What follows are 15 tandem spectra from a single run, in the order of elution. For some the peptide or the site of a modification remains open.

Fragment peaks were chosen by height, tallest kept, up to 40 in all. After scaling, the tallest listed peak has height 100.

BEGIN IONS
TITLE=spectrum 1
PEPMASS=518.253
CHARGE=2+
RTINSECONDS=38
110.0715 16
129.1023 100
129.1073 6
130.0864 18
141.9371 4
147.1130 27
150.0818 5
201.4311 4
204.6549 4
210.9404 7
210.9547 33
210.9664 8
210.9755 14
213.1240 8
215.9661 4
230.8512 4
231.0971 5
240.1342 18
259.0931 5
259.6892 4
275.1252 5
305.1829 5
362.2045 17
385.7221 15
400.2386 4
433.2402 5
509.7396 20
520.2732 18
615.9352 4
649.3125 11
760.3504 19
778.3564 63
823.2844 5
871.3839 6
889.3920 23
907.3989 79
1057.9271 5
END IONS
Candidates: {"KEEESAGGTK": "99%"}
Monoisotopic mass: 1034.4880 Da
Intensity explained: 73%
Residues whose order the peaks leave open: G8-T9
What each peak is: 129.10 is y1-H2O; 130.09 is y1-NH3; 147.11 is y1; 231.10 is int(EE-CO); 240.13 is b2-H2O; 259.09 is int(EE); 305.18 is y3; 362.20 is y4; 433.24 is y5; 509.74 is precursor-NH3^2; 520.27 is y6; 649.31 is y7; 760.35 is y8-H2O; 778.36 is y8; 871.38 is b9-H2O; 889.39 is b9; 907.40 is y9

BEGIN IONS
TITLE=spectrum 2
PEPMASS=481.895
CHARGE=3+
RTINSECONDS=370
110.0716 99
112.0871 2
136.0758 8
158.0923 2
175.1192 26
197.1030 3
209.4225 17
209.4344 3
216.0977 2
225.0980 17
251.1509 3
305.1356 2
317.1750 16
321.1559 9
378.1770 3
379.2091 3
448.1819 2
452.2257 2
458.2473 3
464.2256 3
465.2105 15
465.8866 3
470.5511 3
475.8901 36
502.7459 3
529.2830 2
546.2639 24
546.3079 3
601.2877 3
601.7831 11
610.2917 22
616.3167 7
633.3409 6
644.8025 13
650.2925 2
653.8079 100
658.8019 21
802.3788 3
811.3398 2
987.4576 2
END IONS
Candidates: {"HSQSGQGESAGSRR": "99%"}
Monoisotopic mass: 1442.6611 Da
Intensity explained: 81%
Residues whose order the peaks leave open: G5-E8, A10-R13
What each peak is: 110.07 is immonium H; 112.09 is immonium R-NH3; 158.09 is y1-NH3; 175.12 is y1; 197.10 is a2; 216.10 is int(SQ); 225.10 is b2; 317.18 is y6^2; 458.25 is y4-NH3; 475.89 is precursor-H2O^3; 502.75 is y10^2; 529.28 is y5-NH3; 546.26 is y11^2; 546.31 is y5; 601.29 is y12-H2O^2; 601.78 is y12-NH3^2; 610.29 is y12^2; 616.32 is y6-NH3; 633.34 is y6; 644.80 is y13-H2O^2; 653.81 is y13^2; 802.38 is y8-NH3; 811.34 is b8; 987.46 is y10-NH3

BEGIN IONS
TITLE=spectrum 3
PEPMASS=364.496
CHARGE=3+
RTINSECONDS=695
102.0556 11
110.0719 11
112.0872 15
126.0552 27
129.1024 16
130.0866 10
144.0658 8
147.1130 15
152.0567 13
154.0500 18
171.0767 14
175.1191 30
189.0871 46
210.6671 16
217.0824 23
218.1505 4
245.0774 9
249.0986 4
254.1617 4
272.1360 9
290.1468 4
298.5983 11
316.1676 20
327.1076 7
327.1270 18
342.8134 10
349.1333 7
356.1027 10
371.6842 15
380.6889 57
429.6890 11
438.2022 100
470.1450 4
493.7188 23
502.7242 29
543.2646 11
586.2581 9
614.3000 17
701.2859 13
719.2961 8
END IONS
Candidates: {"SEDEANRDR": "99%"}
Monoisotopic mass: 1090.4639 Da
Intensity explained: 63%
Residues whose order the peaks leave open: A5-R7
What each peak is: 102.06 is immonium E; 112.09 is immonium R-NH3; 175.12 is y1; 189.09 is a2; 217.08 is b2; 245.08 is int(ED); 272.14 is y2-H2O; 290.15 is y2; 316.17 is y5^2; 371.68 is y6-H2O^2; 380.69 is y6^2; 429.69 is y7-NH3^2; 438.20 is y7^2; 493.72 is y8-H2O^2; 502.72 is y8^2; 543.26 is y4-NH3; 614.30 is y5-NH3

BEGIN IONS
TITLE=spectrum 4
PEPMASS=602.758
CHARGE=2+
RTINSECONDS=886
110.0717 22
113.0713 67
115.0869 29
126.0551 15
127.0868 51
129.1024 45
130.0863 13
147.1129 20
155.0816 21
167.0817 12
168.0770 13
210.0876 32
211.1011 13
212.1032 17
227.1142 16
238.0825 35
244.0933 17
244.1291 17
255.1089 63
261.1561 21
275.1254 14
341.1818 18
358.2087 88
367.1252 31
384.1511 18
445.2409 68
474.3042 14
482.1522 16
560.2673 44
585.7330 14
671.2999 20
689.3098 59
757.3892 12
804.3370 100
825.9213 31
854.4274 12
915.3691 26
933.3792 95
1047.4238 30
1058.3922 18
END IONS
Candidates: {"R[Deamidated]NEDEDSPNK": "99%"}
Monoisotopic mass: 1203.5004 Da
Intensity explained: 61%
Residues whose order the peaks leave open: none
What each peak is: 129.10 is y1-H2O; 130.09 is y1-NH3; 147.11 is y1; 212.10 is int(PN); 244.09 is int(NE); 244.13 is y2-NH3; 255.11 is b2-NH3; 261.16 is y2; 341.18 is y3-NH3; 358.21 is y3; 384.15 is b3-NH3; 445.24 is y4; 560.27 is y5; 671.30 is y6-H2O; 689.31 is y6; 804.34 is y7; 915.37 is y8-H2O; 933.38 is y8; 1047.42 is y9

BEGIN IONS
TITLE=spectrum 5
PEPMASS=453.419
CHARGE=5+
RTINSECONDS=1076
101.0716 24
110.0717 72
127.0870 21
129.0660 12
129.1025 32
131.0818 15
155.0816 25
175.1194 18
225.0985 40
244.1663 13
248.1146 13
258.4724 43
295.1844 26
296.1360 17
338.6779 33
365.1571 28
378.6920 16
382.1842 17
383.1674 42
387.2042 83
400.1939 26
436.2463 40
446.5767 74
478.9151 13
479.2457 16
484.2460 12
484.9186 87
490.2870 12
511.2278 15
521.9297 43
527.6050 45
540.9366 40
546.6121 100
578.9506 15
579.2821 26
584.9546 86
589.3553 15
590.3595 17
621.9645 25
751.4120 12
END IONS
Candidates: {"HSASQDGQDTIRGHPGSSRGGR": "99%"}
Monoisotopic mass: 2262.0598 Da
Intensity explained: 67%
Residues whose order the peaks leave open: H1-S2, T10-R12, G13-H14, G16-G21
What each peak is: 101.07 is immonium Q; 110.07 is immonium H; 127.09 is int(PG-CO); 155.08 is int(PG); 175.12 is y1; 225.10 is b2; 258.47 is y8^3; 296.14 is b3; 338.68 is y7^2; 365.16 is b4-H2O; 378.69 is y8-NH3^2; 383.17 is b4; 387.20 is y8^2; 446.58 is y13^3; 484.25 is y10^2; 484.92 is y14^3; 511.23 is b5; 527.61 is y15^3; 546.61 is y16^3; 584.95 is y17^3

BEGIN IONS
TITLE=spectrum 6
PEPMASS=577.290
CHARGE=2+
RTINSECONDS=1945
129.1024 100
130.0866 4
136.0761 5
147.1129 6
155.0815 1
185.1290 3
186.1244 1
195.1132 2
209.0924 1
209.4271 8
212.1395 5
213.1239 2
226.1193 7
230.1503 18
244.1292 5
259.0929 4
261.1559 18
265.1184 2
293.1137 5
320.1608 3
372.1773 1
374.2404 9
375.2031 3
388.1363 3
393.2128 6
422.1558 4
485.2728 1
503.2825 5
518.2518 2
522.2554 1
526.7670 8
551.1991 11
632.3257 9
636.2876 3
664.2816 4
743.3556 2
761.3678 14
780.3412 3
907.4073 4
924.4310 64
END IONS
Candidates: {"TKYEEEINK": "99%"}
Monoisotopic mass: 1152.5663 Da
Intensity explained: 90%
Residues whose order the peaks leave open: none
What each peak is: 129.10 is y1-H2O; 130.09 is y1-NH3; 136.08 is immonium Y; 147.11 is y1; 212.14 is b2-H2O; 213.12 is b2-NH3; 230.15 is b2; 244.13 is y2-NH3; 259.09 is int(EE); 261.16 is y2; 265.12 is int(YE-CO); 293.11 is int(YE); 372.18 is int(EEI); 374.24 is y3; 375.20 is b3-H2O; 388.14 is int(EEE); 393.21 is b3; 422.16 is int(YEE); 485.27 is y4-H2O; 503.28 is y4; 518.25 is y8-NH3^2; 522.26 is b4; 526.77 is y8^2; 551.20 is int(YEEE); 632.33 is y5; 743.36 is y6-H2O; 761.37 is y6; 780.34 is b6; 907.41 is y7-NH3; 924.43 is y7

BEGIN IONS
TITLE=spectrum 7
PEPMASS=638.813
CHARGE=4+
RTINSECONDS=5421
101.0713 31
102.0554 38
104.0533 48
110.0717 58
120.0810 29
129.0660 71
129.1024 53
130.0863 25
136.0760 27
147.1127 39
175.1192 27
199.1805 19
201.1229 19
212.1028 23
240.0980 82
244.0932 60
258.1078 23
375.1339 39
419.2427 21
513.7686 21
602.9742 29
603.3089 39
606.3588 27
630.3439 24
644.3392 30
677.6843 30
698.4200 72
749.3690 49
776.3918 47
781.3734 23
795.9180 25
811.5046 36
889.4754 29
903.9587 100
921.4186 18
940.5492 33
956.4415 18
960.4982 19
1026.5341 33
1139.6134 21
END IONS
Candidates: {"EQMDQISESNHLIHLSNTNNVK as its M+1 isotope": "90%"}
Monoisotopic mass: 2550.2133 Da
Intensity explained: 60%
Residues whose order the peaks leave open: E1-Q2, M3-Q5, S7-E8, S9-L12, S16-V21
What each peak is: 101.07 is immonium Q; 102.06 is a1; 104.05 is immonium M; 110.07 is immonium H; 129.10 is y1-H2O; 130.09 is y1-NH3; 147.11 is y1; 201.12 is int(IS); 240.10 is b2-H2O; 244.09 is int(DQ); 258.11 is b2; 375.13 is int(QMD); 513.77 is y9^2; 602.97 is y16^3; 603.31 is y16^3 13C; 776.39 is y7; 795.92 is y14^2; 889.48 is y8; 903.96 is y16^2; 960.50 is y17^2; 1026.53 is y9; 1139.61 is y10

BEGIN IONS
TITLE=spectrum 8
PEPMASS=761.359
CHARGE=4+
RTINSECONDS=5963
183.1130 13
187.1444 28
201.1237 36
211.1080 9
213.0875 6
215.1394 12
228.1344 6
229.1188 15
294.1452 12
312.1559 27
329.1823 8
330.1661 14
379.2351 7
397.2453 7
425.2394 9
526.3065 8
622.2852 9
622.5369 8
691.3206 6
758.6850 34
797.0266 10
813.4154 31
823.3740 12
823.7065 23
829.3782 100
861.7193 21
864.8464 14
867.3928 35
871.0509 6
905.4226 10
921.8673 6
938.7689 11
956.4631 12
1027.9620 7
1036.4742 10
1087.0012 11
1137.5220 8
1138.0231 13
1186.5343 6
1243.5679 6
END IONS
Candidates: {"EVTINPDTTC[Carbamidomethyl]GNDWVC[Carbamidomethyl]EHRWRQIR": "90%"}
Monoisotopic mass: 3041.3985 Da
Intensity explained: 76%
Residues whose order the peaks leave open: E1-V2, G11-D13, W14-E17, H18-R24
What each peak is: 187.14 is int(TI-CO); 201.12 is a2; 211.11 is b2-H2O; 213.09 is int(PD); 215.14 is int(TI); 228.13 is int(IN); 229.12 is b2; 312.16 is b3-H2O; 329.18 is int(TIN); 330.17 is b3; 425.24 is b4-H2O; 526.31 is y7^2; 691.32 is y15^3; 758.69 is y17^3; 797.03 is y18^3; 813.42 is y11^2; 829.38 is y19^3; 867.39 is y20^3; 938.77 is y22^3; 956.46 is y14^2; 1027.96 is y15-NH3^2; 1036.47 is y15^2; 1087.00 is y16^2; 1137.52 is y17^2; 1138.02 is y17^2 13C; 1186.53 is y18-NH3^2; 1243.57 is y19^2

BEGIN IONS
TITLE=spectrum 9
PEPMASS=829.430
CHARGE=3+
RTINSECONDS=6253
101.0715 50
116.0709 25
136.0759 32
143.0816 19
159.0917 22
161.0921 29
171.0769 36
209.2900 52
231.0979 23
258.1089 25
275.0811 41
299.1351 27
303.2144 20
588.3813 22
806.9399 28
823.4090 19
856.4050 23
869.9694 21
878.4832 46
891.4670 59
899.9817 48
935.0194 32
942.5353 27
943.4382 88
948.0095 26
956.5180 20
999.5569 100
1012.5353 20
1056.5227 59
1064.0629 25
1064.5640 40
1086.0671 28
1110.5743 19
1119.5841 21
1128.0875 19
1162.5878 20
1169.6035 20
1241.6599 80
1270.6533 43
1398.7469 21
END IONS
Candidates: {"STQEEIWTLRN[Deamidated]QGPQESVVRK": "50%", "STQEEIWTLRNQ[Deamidated]GPQESVVRK": "30%", "STQEEIWTLR[Deamidated]NQGPQESVVRK": "10%"}
These differ only in where the modification sits.
What each peak is, assuming the first: 101.07 is immonium Q; 159.09 is immonium W; 161.09 is a2; 171.08 is b2-H2O; 299.14 is b3-H2O; 303.21 is y2; 588.38 is y5; 806.94 is y14^2; 891.47 is y15-NH3^2; 899.98 is y15^2; 942.54 is y8; 948.01 is y16-NH3^2; 956.52 is y16^2; 999.56 is y9; 1012.54 is y17-NH3^2; 1398.75 is y12

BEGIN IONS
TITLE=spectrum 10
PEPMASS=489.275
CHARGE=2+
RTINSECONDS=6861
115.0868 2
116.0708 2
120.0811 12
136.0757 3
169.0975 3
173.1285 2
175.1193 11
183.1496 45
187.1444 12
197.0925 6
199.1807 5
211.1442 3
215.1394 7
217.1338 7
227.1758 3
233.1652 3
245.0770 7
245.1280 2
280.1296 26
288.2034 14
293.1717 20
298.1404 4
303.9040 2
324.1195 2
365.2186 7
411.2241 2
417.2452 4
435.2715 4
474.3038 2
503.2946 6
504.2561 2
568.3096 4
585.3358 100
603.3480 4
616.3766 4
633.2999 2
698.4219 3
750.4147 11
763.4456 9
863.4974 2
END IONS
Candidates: {"[Gln->pyro-Glu]-QAPIPAELR": "99%"}
Monoisotopic mass: 976.5342 Da
Intensity explained: 64%
Residues whose order the peaks leave open: Q1-P3, P5-A6
What each peak is: 169.10 is int(AP); 175.12 is y1; 183.15 is int(PI-CO); 211.14 is int(PI); 280.13 is b3; 288.20 is y2; 293.17 is y5^2; 298.14 is int(PAE); 411.22 is int(IPAE); 417.25 is y3; 568.31 is y5-NH3; 585.34 is y5; 698.42 is y6

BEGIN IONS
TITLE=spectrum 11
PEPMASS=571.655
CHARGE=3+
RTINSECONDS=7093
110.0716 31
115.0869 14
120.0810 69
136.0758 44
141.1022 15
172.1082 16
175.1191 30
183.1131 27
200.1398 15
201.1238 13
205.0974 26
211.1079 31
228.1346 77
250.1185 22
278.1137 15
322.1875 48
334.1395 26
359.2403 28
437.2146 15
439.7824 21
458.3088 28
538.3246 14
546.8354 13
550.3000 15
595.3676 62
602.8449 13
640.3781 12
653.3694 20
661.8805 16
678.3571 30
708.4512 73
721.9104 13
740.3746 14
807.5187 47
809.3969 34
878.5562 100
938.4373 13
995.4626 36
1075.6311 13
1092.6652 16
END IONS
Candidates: {"INYTEGR[Deamidated]AVLHVALR": "99%"}
Monoisotopic mass: 1711.9370 Da
Intensity explained: 63%
Residues whose order the peaks leave open: I1-N2, T4-E5, G6-R7, A13-L14
What each peak is: 110.07 is immonium H; 136.08 is immonium Y; 175.12 is y1; 200.14 is a2; 211.11 is b2-NH3; 228.13 is b2; 250.12 is int(NY-CO); 278.11 is int(NY); 359.24 is y3; 439.78 is y8^2; 458.31 is y4; 538.32 is y10-NH3^2; 546.84 is y10^2; 595.37 is y5; 602.84 is y11-NH3^2; 653.37 is y12-NH3^2; 661.88 is y12^2; 708.45 is y6; 807.52 is y7; 878.56 is y8; 1075.63 is y10-NH3; 1092.67 is y10

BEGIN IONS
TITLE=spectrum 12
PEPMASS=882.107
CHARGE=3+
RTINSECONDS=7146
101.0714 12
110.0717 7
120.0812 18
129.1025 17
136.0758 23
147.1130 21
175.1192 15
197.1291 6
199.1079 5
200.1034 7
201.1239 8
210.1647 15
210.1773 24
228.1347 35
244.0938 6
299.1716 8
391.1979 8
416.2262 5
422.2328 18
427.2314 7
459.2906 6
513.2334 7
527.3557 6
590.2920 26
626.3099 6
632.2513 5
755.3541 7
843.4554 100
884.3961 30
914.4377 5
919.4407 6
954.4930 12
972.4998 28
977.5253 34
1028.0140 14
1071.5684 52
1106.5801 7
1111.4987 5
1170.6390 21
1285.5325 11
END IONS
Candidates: {"VQAQYPGVC[Carbamidomethyl]IN[Deamidated]NEVVEPSAEQIAK": "50%", "VQAQYPGVC[Carbamidomethyl]INN[Deamidated]EVVEPSAEQIAK": "35%", "VQAQYPGVC[Carbamidomethyl]INNEVVEPSAEQIAK as its M+1 isotope": "5%"}
What each peak is, assuming the first: 101.07 is immonium Q; 129.10 is y1-H2O; 136.08 is immonium Y; 147.11 is y1; 200.10 is int(QA); 201.12 is y2-NH3; 228.13 is b2; 244.09 is int(NE); 299.17 is b3; 422.23 is y8^2; 427.23 is b4; 459.29 is y4; 513.23 is int(PSAEQ); 590.29 is b5; 843.46 is y8; 954.49 is y9-H2O; 972.50 is y9; 1028.01 is y19^2; 1071.57 is y10; 1170.64 is y11

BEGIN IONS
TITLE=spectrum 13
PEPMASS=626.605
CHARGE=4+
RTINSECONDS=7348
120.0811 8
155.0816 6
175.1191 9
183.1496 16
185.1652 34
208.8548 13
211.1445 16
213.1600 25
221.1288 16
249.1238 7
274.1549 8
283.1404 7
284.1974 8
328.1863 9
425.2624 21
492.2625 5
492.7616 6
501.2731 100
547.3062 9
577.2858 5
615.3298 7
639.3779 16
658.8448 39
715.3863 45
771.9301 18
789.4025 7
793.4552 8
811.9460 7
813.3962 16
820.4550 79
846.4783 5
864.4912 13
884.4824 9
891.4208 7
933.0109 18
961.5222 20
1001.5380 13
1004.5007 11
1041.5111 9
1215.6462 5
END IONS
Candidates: {"VLAAGGLGPGAPLISLDPAHRDHLR": "99%"}
Monoisotopic mass: 2502.3819 Da
Intensity explained: 83%
Residues whose order the peaks leave open: V1-L2, A4-L7, L16-D17, P18-D22, H23-L24
What each peak is: 155.08 is int(GP); 175.12 is y1; 183.15 is int(PL-CO); 185.17 is a2; 211.14 is int(PL); 213.16 is b2; 283.14 is int(GPGA); 284.20 is b3; 425.26 is y3; 492.26 is y8-H2O^2; 492.76 is y8-NH3^2; 501.27 is y8^2; 547.31 is y14^3; 577.29 is int(PAHRD); 615.33 is y10^2; 639.38 is b8; 658.84 is y11^2; 715.39 is y12^2; 771.93 is y13^2; 793.46 is b10; 811.95 is y14-NH3^2; 820.46 is y14^2; 846.48 is b11-H2O; 864.49 is b11; 884.48 is y16^2; 933.01 is y17^2; 961.52 is y18^2; 1001.54 is y8

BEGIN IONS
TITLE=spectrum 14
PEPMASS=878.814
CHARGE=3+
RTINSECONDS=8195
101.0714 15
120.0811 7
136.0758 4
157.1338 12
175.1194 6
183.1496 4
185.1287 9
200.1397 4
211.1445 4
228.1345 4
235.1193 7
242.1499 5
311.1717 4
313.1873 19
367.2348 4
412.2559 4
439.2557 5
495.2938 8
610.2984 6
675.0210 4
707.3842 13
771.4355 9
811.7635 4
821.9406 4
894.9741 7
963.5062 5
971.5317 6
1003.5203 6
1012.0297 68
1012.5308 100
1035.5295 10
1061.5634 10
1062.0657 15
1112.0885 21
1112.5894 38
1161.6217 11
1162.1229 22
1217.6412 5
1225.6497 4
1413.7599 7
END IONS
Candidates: {"ALQVTVPHFLDWSGEALQPTRIR": "90%"}
Monoisotopic mass: 2633.4078 Da
Intensity explained: 87%
Residues whose order the peaks leave open: A1-L2, F9-D11, W12-I22
What each peak is: 101.07 is immonium Q; 120.08 is immonium F; 157.13 is a2; 175.12 is y1; 185.13 is b2; 200.14 is int(QV-CO); 228.13 is int(QV); 235.12 is int(PH); 242.15 is int(LQ); 313.19 is b3; 412.26 is b4; 495.29 is b5-H2O; 610.30 is int(PHFLD); 707.38 is y12^2; 894.97 is y15^2; 963.51 is y16^2; 1003.52 is y17-NH3^2; 1012.03 is y17^2; 1012.53 is y17^2 13C; 1061.56 is y18^2; 1062.07 is y18^2 13C; 1112.09 is y19^2; 1112.59 is y19^2 13C; 1161.62 is y20^2; 1162.12 is y20^2 13C; 1225.65 is y21^2; 1413.76 is y12

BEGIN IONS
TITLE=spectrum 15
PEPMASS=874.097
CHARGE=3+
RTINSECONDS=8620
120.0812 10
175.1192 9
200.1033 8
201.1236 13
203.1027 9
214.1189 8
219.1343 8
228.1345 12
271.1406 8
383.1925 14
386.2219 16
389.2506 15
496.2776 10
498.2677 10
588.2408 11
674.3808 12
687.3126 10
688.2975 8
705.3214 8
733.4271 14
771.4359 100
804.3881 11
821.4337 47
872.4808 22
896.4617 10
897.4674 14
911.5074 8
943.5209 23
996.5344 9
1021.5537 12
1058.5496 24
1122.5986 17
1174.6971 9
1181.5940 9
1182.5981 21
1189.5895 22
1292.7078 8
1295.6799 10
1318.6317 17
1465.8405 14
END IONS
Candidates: {"EFSNQVVGQVNVEMDATPGIDLTR as its M+1 isotope": "85%"}
Monoisotopic mass: 2618.2646 Da
Intensity explained: 58%
Residues whose order the peaks leave open: E1-V6, G8-V12, G19-D21, L22-T23
What each peak is: 120.08 is immonium F; 175.12 is y1; 214.12 is int(VN); 228.13 is int(QV); 383.19 is int(PGID); 386.22 is y7^2; 389.25 is y3; 496.28 is int(PGIDL); 588.24 is b5-H2O; 674.38 is y6; 687.31 is b6-H2O; 688.30 is b6-NH3; 705.32 is b6; 771.44 is y7; 804.39 is b7; 872.48 is y8; 943.52 is y9; 1058.55 is y10; 1189.59 is y11; 1318.63 is y12

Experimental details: The sample was sourced from Homo sapiens. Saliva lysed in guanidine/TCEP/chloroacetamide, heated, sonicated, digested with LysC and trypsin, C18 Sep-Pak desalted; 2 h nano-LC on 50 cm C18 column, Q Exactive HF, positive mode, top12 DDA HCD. The sample: material: stimulated saliva; extract: LysC and trypsin digest; method: nano-LC C18 reversed phase, Q Exactive HF, top12 DDA HCD. Protease used: trypsin. Fragmentation technique: HCD.